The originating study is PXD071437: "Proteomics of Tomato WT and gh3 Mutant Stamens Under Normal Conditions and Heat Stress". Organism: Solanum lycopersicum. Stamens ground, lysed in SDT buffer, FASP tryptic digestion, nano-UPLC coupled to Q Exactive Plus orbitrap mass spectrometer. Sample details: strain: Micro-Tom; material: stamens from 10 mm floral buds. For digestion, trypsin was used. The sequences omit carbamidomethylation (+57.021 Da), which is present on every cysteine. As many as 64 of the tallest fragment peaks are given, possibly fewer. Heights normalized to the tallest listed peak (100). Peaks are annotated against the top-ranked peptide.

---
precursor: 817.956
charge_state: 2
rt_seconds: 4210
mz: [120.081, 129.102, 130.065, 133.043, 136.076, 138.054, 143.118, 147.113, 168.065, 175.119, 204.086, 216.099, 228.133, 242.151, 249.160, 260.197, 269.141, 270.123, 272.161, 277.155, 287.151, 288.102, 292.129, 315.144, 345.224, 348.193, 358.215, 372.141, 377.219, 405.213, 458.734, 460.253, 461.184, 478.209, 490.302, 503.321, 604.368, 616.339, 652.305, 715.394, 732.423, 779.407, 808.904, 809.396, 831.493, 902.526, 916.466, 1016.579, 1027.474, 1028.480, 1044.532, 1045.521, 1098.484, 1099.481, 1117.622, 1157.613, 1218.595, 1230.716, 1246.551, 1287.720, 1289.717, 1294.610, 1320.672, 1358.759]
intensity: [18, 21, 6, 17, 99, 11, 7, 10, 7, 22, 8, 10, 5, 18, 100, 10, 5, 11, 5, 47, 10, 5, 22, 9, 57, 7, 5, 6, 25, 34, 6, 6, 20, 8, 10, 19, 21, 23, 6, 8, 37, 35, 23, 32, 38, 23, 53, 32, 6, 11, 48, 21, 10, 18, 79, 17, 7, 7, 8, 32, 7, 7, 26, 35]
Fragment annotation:
- a2, 249.160
- immonium Y, 136.076
- y11, 1117.622
- b2, 277.155
- y8, 831.493
- y7, 732.423
- y14, 1358.759
- b4, 405.213
- y10, 1016.579
- y13, 1287.720
- a4, 377.219
- y9, 902.526
- YAG internal, 292.129
- y6, 604.368
- y1-H2O, 129.102
- y5, 503.321
- AGI internal, 242.151
- y2, 260.197
- y1, 147.113
- TN internal, 216.099
- y7-NH3, 715.394
- b3, 348.193
- y12, 1230.716
- VQ internal, 228.133
- GIT internal, 272.161
Interpretation: IYAGITNAVQTSGVLK (99%)
Molecular formula: C73H123N19O23 | Cleavages seen: 12 of 15 | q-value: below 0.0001 | Source protein: Long-chain-fatty-acid--CoA ligase (A0A3Q7EN83) | Location: 357-372 | Protein's organism: Solanum lycopersicum | Residues the ladder does not order: I1-Y2, S12-V14